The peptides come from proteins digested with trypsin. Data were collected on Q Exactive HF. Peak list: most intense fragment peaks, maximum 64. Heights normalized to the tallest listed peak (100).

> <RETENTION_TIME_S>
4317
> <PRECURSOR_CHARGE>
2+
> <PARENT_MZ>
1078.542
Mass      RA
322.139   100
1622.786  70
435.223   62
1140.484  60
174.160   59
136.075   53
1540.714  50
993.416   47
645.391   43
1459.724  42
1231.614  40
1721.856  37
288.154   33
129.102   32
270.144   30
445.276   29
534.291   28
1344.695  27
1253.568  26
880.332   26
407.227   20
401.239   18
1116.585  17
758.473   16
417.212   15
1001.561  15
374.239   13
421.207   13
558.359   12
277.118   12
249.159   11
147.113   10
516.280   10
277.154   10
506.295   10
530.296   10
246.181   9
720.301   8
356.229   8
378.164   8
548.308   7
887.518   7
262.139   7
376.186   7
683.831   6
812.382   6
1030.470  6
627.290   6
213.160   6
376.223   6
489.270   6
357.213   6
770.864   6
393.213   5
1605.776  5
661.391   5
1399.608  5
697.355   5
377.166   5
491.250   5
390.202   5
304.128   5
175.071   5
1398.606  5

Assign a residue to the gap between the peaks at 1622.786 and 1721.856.
The spacing of 99.070 matches valine (V), whose residue mass is 99.068.

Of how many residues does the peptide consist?
Length: 19 residues.

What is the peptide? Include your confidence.
SAYIVYDLDDNEISLAQVK [very strong]

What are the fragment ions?
147.113 (y1), 246.181 (y2), 374.239 (y3), 445.276 (y4), 558.359 (y5), 645.391 (y6), 758.473 (y7), 887.518 (y8), 1001.561 (y9), 1116.585 (y10), 1231.614 (y11), 1344.695 (y12), 1459.724 (y13), 1622.786 (y14), 1721.856 (y15), 322.139 (b3), 435.223 (b4), 534.291 (b5), 697.355 (b6), 812.382 (b7), 1398.606 (b12), 129.102 (y1-H2O), 356.229 (y3-H2O), 357.213 (y3-NH3), 304.128 (b3-H2O), 417.212 (b4-H2O), 516.280 (b5-H2O), 407.227 (a4), 506.295 (a5), 213.160 (internal IV), 249.159 (internal YI-CO), 277.154 (internal YI), 376.223 (internal YIV), 378.164 (internal VYD), 491.250 (internal IVYD), 136.075 (Y immonium), 1399.608 (b12 13C)